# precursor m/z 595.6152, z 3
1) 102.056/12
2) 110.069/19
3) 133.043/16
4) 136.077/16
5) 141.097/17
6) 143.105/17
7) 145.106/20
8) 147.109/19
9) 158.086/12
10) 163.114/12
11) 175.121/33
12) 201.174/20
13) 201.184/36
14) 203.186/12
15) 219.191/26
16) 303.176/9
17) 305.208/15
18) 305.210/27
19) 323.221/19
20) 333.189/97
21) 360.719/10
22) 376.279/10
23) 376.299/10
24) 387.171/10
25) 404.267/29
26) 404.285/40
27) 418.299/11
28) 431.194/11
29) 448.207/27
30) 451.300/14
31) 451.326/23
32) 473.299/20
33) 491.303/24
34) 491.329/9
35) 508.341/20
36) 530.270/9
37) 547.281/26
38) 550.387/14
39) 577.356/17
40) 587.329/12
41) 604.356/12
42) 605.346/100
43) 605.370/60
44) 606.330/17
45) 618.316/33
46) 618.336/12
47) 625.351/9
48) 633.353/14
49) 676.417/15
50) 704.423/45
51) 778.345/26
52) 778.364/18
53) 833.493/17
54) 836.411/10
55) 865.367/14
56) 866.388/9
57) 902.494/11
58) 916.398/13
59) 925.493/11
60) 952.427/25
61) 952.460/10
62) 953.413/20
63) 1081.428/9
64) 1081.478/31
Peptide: [iTRAQ8plex]-VSNVESSC[Carbamidomethyl]AVDGTR (high)
PTMs: an iTRAQ 8-plex tag on the N-terminus and carbamidomethylation on C8
Monoisotopic mass: 1783.8677 Da
Error: -24.6 ppm
Intensity explained: 48%
Backbone bonds with an ion: 12 of 13
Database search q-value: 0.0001
Labelled peaks: {"605.346": "b3", "333.189": "y3", "704.423": "b4", "404.285": "b1", "618.316": "y6", "175.121": "y1", "1081.478": "y10", "305.210": "whole tag", "448.207": "y4", "547.281": "y5", "778.345": "y7", "952.427": "y9", "491.303": "b2", "473.299": "b2-H2O", "577.356": "a3", "133.043": "imm. C(cam)", "865.367": "y8", "102.056": "imm. E", "902.494": "b6-H2O", "431.194": "y4-NH3", "376.279": "a1"}

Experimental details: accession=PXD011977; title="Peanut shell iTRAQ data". Organism: Arachis hypogaea. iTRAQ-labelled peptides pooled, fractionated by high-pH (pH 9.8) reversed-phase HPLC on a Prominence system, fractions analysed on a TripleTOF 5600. Sample details: run type: fraction series; material: shell; extract: high-pH reversed-phase peptide fraction; itraq channels: mixed treatment conditions. The protease used was trypsin. Note that the instrument was TripleTOF 5600.